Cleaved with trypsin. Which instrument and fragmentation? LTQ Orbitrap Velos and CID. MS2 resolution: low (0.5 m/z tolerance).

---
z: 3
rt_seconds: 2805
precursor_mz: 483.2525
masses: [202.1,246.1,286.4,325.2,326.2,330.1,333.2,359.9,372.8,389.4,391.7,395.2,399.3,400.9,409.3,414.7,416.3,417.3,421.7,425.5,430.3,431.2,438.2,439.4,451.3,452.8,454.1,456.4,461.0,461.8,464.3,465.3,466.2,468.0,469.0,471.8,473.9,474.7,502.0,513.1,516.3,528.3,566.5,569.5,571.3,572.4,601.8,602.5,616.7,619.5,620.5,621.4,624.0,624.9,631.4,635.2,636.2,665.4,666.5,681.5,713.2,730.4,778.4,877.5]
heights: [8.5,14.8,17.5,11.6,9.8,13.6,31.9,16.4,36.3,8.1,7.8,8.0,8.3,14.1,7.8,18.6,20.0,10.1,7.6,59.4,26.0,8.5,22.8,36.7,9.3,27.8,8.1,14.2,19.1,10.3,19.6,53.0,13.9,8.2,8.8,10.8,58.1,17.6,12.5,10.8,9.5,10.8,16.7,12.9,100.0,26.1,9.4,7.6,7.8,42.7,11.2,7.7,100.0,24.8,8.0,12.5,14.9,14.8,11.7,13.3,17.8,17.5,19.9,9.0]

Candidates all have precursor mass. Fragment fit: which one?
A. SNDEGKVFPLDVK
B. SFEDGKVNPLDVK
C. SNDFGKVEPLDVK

Option: A; peptide: SNDEGKVFPLDVK.

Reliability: firm
Identified fragments: 202.1 -> b2, 246.1 -> y2, 286.4 -> y5 2+, 359.9 -> y6 2+, 409.3 -> y7 2+, 439.4 -> b8 2+, 502.0 -> y9 2+, 566.5 -> y10 2+, 571.3 -> y5, 572.4 -> y5 isotope, 601.8 -> b11 2+, 624.0 -> y11 2+, 730.4 -> b7, 877.5 -> b8